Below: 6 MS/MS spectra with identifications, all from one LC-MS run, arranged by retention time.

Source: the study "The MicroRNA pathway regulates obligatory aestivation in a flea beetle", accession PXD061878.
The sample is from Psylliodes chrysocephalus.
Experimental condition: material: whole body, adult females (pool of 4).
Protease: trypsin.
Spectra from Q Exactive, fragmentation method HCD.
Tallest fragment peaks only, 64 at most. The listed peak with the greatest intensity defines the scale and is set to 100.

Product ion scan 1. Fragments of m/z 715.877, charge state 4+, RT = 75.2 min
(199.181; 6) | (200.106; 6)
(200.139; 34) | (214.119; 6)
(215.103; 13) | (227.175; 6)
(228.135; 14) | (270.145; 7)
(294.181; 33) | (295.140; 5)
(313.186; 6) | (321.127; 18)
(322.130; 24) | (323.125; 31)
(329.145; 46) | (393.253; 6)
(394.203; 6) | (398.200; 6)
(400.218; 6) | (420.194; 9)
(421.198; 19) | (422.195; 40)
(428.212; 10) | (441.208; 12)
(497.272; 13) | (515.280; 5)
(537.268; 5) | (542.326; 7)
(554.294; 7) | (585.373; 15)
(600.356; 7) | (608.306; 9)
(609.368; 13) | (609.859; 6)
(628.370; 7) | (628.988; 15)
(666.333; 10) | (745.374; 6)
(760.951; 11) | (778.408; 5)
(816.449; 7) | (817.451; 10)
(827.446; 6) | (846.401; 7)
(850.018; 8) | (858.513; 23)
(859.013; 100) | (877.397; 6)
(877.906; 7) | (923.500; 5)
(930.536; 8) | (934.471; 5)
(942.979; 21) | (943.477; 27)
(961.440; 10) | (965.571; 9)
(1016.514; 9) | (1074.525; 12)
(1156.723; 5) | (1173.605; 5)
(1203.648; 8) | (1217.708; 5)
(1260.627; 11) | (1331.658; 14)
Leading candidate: NITSVLAQFPSQQIASVIDTHAASMTK selected as M+2
P(correct): 98%
PTMs: none
Formula: C124H204N34O41S
Intensity explained: 34%
Backbone bonds with an ion: 14 of 26
Species: Psylliodes chrysocephalus
Peak labels:
(199.181; 6) = none | (200.106; 6) = none
(200.139; 34) = a2 | (214.119; 6) = none
(215.103; 13) = none | (227.175; 6) = none
(228.135; 14) = b2 | (270.145; 7) = none
(294.181; 33) = none | (295.140; 5) = none
(313.186; 6) = internal-LAQ | (321.127; 18) = none
(322.130; 24) = none | (323.125; 31) = none
(329.145; 46) = none | (393.253; 6) = none
(394.203; 6) = none | (398.200; 6) = b4-H2O
(400.218; 6) = internal-QIAS | (420.194; 9) = none
(421.198; 19) = none | (422.195; 40) = none
(428.212; 10) = none | (441.208; 12) = internal-PSQQ
(497.272; 13) = b5-H2O | (515.280; 5) = b5
(537.268; 5) = y5 | (542.326; 7) = none
(554.294; 7) = internal-PSQQI | (585.373; 15) = none
(600.356; 7) = none | (608.306; 9) = y6
(609.368; 13) = none | (609.859; 6) = none
(628.370; 7) = b6 | (628.988; 15) = y18^3
(666.333; 10) = y13^2 | (745.374; 6) = y7
(760.951; 11) = none | (778.408; 5) = y15-NH3^2
(816.449; 7) = none | (817.451; 10) = none
(827.446; 6) = b8 | (846.401; 7) = y8
(850.018; 8) = none | (858.513; 23) = none
(859.013; 100) = none | (877.397; 6) = none
(877.906; 7) = none | (923.500; 5) = none
(930.536; 8) = none | (934.471; 5) = y18-NH3^2
(942.979; 21) = y18^2 | (943.477; 27) = y18^2 isotope
(961.440; 10) = y9 | (965.571; 9) = none
(1016.514; 9) = y19^2 | (1074.525; 12) = y10
(1156.723; 5) = none | (1173.605; 5) = y11
(1203.648; 8) = none | (1217.708; 5) = none
(1260.627; 11) = y12 | (1331.658; 14) = y13

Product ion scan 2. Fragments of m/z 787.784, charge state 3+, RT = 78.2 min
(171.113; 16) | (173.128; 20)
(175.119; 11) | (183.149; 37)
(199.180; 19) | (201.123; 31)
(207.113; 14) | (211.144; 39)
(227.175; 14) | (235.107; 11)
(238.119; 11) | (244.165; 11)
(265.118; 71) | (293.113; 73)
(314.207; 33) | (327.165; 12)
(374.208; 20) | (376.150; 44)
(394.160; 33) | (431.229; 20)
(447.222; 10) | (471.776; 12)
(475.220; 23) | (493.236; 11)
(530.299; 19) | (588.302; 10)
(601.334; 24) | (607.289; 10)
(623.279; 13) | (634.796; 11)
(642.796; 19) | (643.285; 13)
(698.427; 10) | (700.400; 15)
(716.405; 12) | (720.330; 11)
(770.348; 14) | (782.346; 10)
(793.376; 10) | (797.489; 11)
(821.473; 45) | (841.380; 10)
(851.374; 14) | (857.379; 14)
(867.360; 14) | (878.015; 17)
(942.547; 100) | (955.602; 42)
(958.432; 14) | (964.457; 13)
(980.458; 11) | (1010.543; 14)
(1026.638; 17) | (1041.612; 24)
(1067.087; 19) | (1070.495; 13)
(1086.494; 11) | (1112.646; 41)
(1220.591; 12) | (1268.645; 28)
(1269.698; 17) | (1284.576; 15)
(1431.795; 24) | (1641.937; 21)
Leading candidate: YETVILPIYGVAVPFHISTIK selected as M+1
P(correct): 99%
PTMs: none
Formula: C115H178N24O29
Intensity explained: 64%
Backbone bonds with an ion: 10 of 20
Species: Psylliodes chrysocephalus
Peak labels:
(171.113; 16) = internal-VA | (173.128; 20) = internal-TV-CO
(175.119; 11) = none | (183.149; 37) = internal-LP-CO
(199.180; 19) = internal-IL-CO | (201.123; 31) = internal-TV
(207.113; 14) = none | (211.144; 39) = internal-LP
(227.175; 14) = internal-IL | (235.107; 11) = none
(238.119; 11) = none | (244.165; 11) = none
(265.118; 71) = a2 | (293.113; 73) = b2
(314.207; 33) = internal-TVI | (327.165; 12) = none
(374.208; 20) = internal-PIY | (376.150; 44) = b3-H2O
(394.160; 33) = b3 | (431.229; 20) = internal-PIYG
(447.222; 10) = none | (471.776; 12) = y8^2
(475.220; 23) = b4-H2O | (493.236; 11) = b4
(530.299; 19) = internal-PIYGV | (588.302; 10) = b5-H2O
(601.334; 24) = internal-PIYGVA | (607.289; 10) = none
(623.279; 13) = none | (634.796; 11) = none
(642.796; 19) = none | (643.285; 13) = none
(698.427; 10) = y6 | (700.400; 15) = none
(716.405; 12) = y13^2 | (720.330; 11) = none
(770.348; 14) = none | (782.346; 10) = none
(793.376; 10) = none | (797.489; 11) = none
(821.473; 45) = y15^2 | (841.380; 10) = none
(851.374; 14) = none | (857.379; 14) = none
(867.360; 14) = none | (878.015; 17) = y16^2
(942.547; 100) = y8 | (955.602; 42) = none
(958.432; 14) = none | (964.457; 13) = none
(980.458; 11) = none | (1010.543; 14) = none
(1026.638; 17) = none | (1041.612; 24) = y9
(1067.087; 19) = none | (1070.495; 13) = none
(1086.494; 11) = none | (1112.646; 41) = y10
(1220.591; 12) = none | (1268.645; 28) = none
(1269.698; 17) = none | (1284.576; 15) = none
(1431.795; 24) = y13 | (1641.937; 21) = y15

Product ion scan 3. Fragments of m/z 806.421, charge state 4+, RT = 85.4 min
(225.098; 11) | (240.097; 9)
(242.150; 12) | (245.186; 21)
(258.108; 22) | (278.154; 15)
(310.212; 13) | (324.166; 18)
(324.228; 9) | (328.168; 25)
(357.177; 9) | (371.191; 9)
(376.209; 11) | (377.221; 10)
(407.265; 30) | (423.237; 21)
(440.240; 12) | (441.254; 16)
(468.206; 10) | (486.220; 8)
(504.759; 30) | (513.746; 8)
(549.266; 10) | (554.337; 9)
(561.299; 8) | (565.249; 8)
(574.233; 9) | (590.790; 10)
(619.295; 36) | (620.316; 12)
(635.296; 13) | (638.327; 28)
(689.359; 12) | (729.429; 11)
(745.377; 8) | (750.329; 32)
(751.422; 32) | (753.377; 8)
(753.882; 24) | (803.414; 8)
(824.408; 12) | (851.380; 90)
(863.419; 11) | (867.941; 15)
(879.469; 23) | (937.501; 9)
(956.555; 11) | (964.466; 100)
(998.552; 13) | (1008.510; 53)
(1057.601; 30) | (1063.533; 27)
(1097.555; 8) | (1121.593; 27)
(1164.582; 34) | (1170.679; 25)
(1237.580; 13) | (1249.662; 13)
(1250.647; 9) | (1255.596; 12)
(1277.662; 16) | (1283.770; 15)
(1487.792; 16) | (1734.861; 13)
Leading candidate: SHVVSQLQELQQEVEPILTVITDEEVMK selected as M+1
P(correct): 99%
PTMs: none
Formula: C140H233N35O49S
Intensity explained: 64%
Backbone bonds with an ion: 21 of 27
Species: Psylliodes chrysocephalus
Peak labels:
(225.098; 11) = b2 | (240.097; 9) = internal-QE-H2O
(242.150; 12) = internal-QL | (245.186; 21) = none
(258.108; 22) = internal-QE | (278.154; 15) = y2
(310.212; 13) = none | (324.166; 18) = b3
(324.228; 9) = internal-PIL | (328.168; 25) = none
(357.177; 9) = internal-QEV | (371.191; 9) = internal-LQE
(376.209; 11) = b7^2 | (377.221; 10) = y3
(407.265; 30) = none | (423.237; 21) = b4
(440.240; 12) = b8^2 | (441.254; 16) = none
(468.206; 10) = none | (486.220; 8) = internal-QEVE
(504.759; 30) = b9^2 | (513.746; 8) = none
(549.266; 10) = none | (554.337; 9) = none
(561.299; 8) = b10^2 | (565.249; 8) = none
(574.233; 9) = none | (590.790; 10) = none
(619.295; 36) = none | (620.316; 12) = b6-H2O
(635.296; 13) = none | (638.327; 28) = b6
(689.359; 12) = b12^2 | (729.429; 11) = none
(745.377; 8) = b13-NH3^2 | (750.329; 32) = y6
(751.422; 32) = none | (753.377; 8) = none
(753.882; 24) = b13^2 | (803.414; 8) = b14^2
(824.408; 12) = none | (851.380; 90) = y7
(863.419; 11) = none | (867.941; 15) = b15^2
(879.469; 23) = b8 | (937.501; 9) = none
(956.555; 11) = none | (964.466; 100) = y8
(998.552; 13) = none | (1008.510; 53) = b9
(1057.601; 30) = none | (1063.533; 27) = y9
(1097.555; 8) = none | (1121.593; 27) = b10
(1164.582; 34) = y10 | (1170.679; 25) = none
(1237.580; 13) = none | (1249.662; 13) = b11
(1250.647; 9) = none | (1255.596; 12) = none
(1277.662; 16) = y11 | (1283.770; 15) = none
(1487.792; 16) = y13 | (1734.861; 13) = b15

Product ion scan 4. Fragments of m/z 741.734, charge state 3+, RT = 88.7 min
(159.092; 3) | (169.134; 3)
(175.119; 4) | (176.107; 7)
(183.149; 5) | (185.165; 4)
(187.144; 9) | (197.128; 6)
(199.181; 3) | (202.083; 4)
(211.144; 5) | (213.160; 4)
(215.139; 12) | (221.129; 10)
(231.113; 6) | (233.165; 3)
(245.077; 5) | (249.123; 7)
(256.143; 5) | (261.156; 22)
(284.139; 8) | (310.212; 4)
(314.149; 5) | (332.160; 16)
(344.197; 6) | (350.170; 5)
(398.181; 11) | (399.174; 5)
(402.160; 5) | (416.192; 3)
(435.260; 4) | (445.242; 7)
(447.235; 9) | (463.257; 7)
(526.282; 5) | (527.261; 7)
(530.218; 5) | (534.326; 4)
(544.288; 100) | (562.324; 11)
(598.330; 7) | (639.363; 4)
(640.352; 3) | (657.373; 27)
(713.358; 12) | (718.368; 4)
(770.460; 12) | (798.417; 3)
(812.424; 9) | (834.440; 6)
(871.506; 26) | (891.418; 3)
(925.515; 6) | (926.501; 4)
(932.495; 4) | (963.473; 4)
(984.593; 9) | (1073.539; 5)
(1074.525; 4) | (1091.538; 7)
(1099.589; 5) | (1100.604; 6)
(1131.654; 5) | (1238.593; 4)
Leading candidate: FTTLVSNAEQFLTLLPWNK selected as M+1
P(correct): 99%
PTMs: none
Formula: C105H160N24O29
Intensity explained: 77%
Backbone bonds with an ion: 14 of 18
Species: Psylliodes chrysocephalus
Peak labels:
(159.092; 3) = immonium W | (169.134; 3) = none
(175.119; 4) = none | (176.107; 7) = none
(183.149; 5) = internal-LP-CO | (185.165; 4) = internal-LV-CO
(187.144; 9) = internal-TL-CO | (197.128; 6) = internal-TL-H2O
(199.181; 3) = none | (202.083; 4) = internal-SN
(211.144; 5) = internal-LP | (213.160; 4) = internal-LV
(215.139; 12) = internal-TL | (221.129; 10) = a2
(231.113; 6) = b2-H2O | (233.165; 3) = none
(245.077; 5) = none | (249.123; 7) = b2
(256.143; 5) = internal-PW-CO | (261.156; 22) = y2
(284.139; 8) = internal-PW | (310.212; 4) = none
(314.149; 5) = none | (332.160; 16) = b3-H2O
(344.197; 6) = none | (350.170; 5) = b3
(398.181; 11) = internal-PWN | (399.174; 5) = none
(402.160; 5) = internal-SNAE | (416.192; 3) = none
(435.260; 4) = a4 | (445.242; 7) = b4-H2O
(447.235; 9) = y3 | (463.257; 7) = b4
(526.282; 5) = none | (527.261; 7) = y4-NH3
(530.218; 5) = none | (534.326; 4) = a5
(544.288; 100) = y4 | (562.324; 11) = b5
(598.330; 7) = none | (639.363; 4) = none
(640.352; 3) = y5-NH3 | (657.373; 27) = y5
(713.358; 12) = none | (718.368; 4) = none
(770.460; 12) = y6 | (798.417; 3) = none
(812.424; 9) = none | (834.440; 6) = b8
(871.506; 26) = y7 | (891.418; 3) = none
(925.515; 6) = none | (926.501; 4) = none
(932.495; 4) = none | (963.473; 4) = b9
(984.593; 9) = y8 | (1073.539; 5) = b10-H2O
(1074.525; 4) = b10-NH3 | (1091.538; 7) = b10
(1099.589; 5) = none | (1100.604; 6) = none
(1131.654; 5) = y9 | (1238.593; 4) = b11

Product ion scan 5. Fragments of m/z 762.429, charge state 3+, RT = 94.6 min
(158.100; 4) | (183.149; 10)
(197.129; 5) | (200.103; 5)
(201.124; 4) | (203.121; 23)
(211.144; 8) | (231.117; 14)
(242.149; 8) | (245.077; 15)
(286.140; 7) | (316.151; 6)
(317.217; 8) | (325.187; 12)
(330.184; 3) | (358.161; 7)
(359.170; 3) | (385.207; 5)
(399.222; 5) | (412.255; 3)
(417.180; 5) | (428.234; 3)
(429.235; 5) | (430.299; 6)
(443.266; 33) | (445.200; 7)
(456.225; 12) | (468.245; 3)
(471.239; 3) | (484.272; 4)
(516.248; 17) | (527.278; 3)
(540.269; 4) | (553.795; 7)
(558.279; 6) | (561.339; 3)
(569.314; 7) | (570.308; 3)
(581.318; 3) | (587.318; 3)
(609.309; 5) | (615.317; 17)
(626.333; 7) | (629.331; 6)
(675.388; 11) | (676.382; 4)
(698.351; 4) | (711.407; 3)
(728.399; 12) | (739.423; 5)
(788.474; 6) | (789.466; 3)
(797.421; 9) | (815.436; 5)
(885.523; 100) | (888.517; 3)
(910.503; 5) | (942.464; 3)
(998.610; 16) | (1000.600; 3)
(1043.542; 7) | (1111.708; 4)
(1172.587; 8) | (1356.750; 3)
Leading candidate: MVVDAVLSLDELLPLNMIGIK selected as M+2
P(correct): 99%
PTMs: none
Formula: C103H179N23O30S2
Intensity explained: 78%
Backbone bonds with an ion: 15 of 20
Species: Psylliodes chrysocephalus
Peak labels:
(158.100; 4) = none | (183.149; 10) = internal-LP-CO
(197.129; 5) = none | (200.103; 5) = none
(201.124; 4) = internal-LS | (203.121; 23) = a2
(211.144; 8) = internal-LP | (231.117; 14) = b2
(242.149; 8) = none | (245.077; 15) = internal-DE
(286.140; 7) = internal-VDA | (316.151; 6) = internal-SLD
(317.217; 8) = y3 | (325.187; 12) = internal-PLN
(330.184; 3) = b3 | (358.161; 7) = internal-LDE
(359.170; 3) = none | (385.207; 5) = internal-VVDA
(399.222; 5) = internal-DAVL | (412.255; 3) = none
(417.180; 5) = none | (428.234; 3) = none
(429.235; 5) = internal-LSLD | (430.299; 6) = y4
(443.266; 33) = y8^2 | (445.200; 7) = none
(456.225; 12) = internal-PLNM | (468.245; 3) = none
(471.239; 3) = none | (484.272; 4) = none
(516.248; 17) = b5 | (527.278; 3) = none
(540.269; 4) = none | (553.795; 7) = none
(558.279; 6) = none | (561.339; 3) = y5
(569.314; 7) = internal-PLNMI | (570.308; 3) = none
(581.318; 3) = none | (587.318; 3) = a6
(609.309; 5) = none | (615.317; 17) = b6
(626.333; 7) = internal-PLNMIG | (629.331; 6) = none
(675.388; 11) = y6 | (676.382; 4) = none
(698.351; 4) = none | (711.407; 3) = none
(728.399; 12) = b7 | (739.423; 5) = none
(788.474; 6) = y7 | (789.466; 3) = none
(797.421; 9) = b8-H2O | (815.436; 5) = b8
(885.523; 100) = y8 | (888.517; 3) = none
(910.503; 5) = b9-H2O | (942.464; 3) = none
(998.610; 16) = y9 | (1000.600; 3) = none
(1043.542; 7) = b10 | (1111.708; 4) = y10
(1172.587; 8) = b11 | (1356.750; 3) = none

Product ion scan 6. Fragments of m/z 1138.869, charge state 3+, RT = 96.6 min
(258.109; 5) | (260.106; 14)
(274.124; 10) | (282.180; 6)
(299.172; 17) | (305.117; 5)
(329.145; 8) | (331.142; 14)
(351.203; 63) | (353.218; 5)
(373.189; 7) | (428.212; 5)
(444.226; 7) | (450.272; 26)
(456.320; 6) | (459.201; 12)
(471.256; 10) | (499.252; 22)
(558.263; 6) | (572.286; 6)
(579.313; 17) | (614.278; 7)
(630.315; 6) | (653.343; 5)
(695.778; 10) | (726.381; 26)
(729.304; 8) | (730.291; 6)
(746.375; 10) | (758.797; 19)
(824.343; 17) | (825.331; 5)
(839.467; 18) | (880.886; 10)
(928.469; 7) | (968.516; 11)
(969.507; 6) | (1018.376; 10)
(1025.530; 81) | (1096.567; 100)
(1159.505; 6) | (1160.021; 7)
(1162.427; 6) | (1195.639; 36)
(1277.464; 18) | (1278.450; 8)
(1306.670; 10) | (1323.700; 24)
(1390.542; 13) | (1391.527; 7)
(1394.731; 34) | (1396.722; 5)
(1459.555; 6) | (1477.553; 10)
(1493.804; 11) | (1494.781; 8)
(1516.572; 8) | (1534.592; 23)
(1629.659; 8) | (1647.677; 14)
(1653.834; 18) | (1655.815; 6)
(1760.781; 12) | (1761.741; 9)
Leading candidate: AAADGIDDC[Carbamidomethyl]EGSDLSGLLC[Carbamidomethyl]VAQVAGELFEVFGK selected as M+1
P(correct): 99%
PTMs: carbamidomethylation on C9 and carbamidomethylation on C19
Formula: C146H229N37O53S2
Intensity explained: 77%
Backbone bonds with an ion: 23 of 32
Species: Psylliodes chrysocephalus
Peak labels:
(258.109; 5) = internal-AAD | (260.106; 14) = internal-C[Carbamidomethyl]V
(274.124; 10) = internal-LC[Carbamidomethyl] | (282.180; 6) = none
(299.172; 17) = internal-VAQ | (305.117; 5) = none
(329.145; 8) = b4 | (331.142; 14) = internal-C[Carbamidomethyl]VA
(351.203; 63) = y3 | (353.218; 5) = none
(373.189; 7) = internal-LC[Carbamidomethyl]V | (428.212; 5) = none
(444.226; 7) = internal-GLLC[Carbamidomethyl] | (450.272; 26) = y4
(456.320; 6) = none | (459.201; 12) = internal-C[Carbamidomethyl]VAQ
(471.256; 10) = a6 | (499.252; 22) = b6
(558.263; 6) = none | (572.286; 6) = none
(579.313; 17) = y5 | (614.278; 7) = b7
(630.315; 6) = none | (653.343; 5) = y12-H2O^2
(695.778; 10) = none | (726.381; 26) = y6
(729.304; 8) = b8 | (730.291; 6) = none
(746.375; 10) = none | (758.797; 19) = none
(824.343; 17) = none | (825.331; 5) = none
(839.467; 18) = y7 | (880.886; 10) = none
(928.469; 7) = none | (968.516; 11) = y8
(969.507; 6) = none | (1018.376; 10) = b10
(1025.530; 81) = y9 | (1096.567; 100) = y10
(1159.505; 6) = none | (1160.021; 7) = none
(1162.427; 6) = b12 | (1195.639; 36) = y11
(1277.464; 18) = b13 | (1278.450; 8) = none
(1306.670; 10) = y12-NH3 | (1323.700; 24) = y12
(1390.542; 13) = b14 | (1391.527; 7) = none
(1394.731; 34) = y13 | (1396.722; 5) = none
(1459.555; 6) = b15-H2O | (1477.553; 10) = none
(1493.804; 11) = y14 | (1494.781; 8) = none
(1516.572; 8) = none | (1534.592; 23) = b16
(1629.659; 8) = b17-H2O | (1647.677; 14) = b17
(1653.834; 18) = y15 | (1655.815; 6) = none
(1760.781; 12) = none | (1761.741; 9) = none